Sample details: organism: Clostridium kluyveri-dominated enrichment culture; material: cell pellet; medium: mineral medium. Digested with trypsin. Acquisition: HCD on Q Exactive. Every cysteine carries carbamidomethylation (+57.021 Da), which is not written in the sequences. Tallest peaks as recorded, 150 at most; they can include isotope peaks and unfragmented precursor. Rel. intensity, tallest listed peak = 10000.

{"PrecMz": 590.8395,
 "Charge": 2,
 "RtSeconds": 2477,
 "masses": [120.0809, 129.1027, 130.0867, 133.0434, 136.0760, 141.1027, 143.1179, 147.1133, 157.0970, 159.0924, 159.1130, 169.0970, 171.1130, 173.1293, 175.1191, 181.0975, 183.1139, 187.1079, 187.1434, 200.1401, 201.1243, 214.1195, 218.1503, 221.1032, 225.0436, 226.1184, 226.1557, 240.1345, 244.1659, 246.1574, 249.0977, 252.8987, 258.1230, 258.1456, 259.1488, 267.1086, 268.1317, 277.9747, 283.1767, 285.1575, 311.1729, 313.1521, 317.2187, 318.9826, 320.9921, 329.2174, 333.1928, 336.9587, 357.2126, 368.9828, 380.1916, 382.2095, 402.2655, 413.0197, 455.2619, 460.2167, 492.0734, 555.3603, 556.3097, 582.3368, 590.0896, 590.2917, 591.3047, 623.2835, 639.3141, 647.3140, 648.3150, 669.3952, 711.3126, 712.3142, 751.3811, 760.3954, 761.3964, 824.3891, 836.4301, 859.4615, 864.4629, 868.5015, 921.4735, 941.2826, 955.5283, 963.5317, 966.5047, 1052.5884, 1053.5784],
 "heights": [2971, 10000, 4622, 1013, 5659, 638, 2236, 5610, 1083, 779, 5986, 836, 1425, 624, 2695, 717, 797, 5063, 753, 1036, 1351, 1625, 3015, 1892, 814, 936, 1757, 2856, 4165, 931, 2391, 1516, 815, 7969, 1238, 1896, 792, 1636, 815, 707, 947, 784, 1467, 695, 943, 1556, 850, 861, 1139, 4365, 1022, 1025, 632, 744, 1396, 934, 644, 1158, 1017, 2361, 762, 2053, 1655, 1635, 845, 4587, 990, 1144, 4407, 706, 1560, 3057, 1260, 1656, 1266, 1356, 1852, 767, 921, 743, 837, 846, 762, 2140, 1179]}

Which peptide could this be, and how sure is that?
KPSGAFYIVAK
Estimated confidence: 0.99
Other possibilities: none found

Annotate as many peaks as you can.
y1 at 147.1133 | y2 at 218.1503 | y3 at 317.2187 | y8 at 868.5015 | y9 at 955.5283 | y10 at 1052.5884 | b2 at 226.1557 | b7 at 751.3811 | b8 at 864.4629 | b9 at 963.5317 | y1-H2O at 129.1027 | y1-NH3 at 130.0867 | y2-H2O at 200.1401 | y2-NH3 at 201.1243 | int PSGA at 313.1521 | int PSGAFY at 623.2835 | imm(F) at 120.0809 | imm(Y) at 136.0760

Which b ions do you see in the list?
b2, b7, b8 and b9.

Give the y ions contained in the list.
y1, y2, y3, y8, y9 and y10.

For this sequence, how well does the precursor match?
The error is -0.6 ppm relative to the theoretical m/z of 590.8399.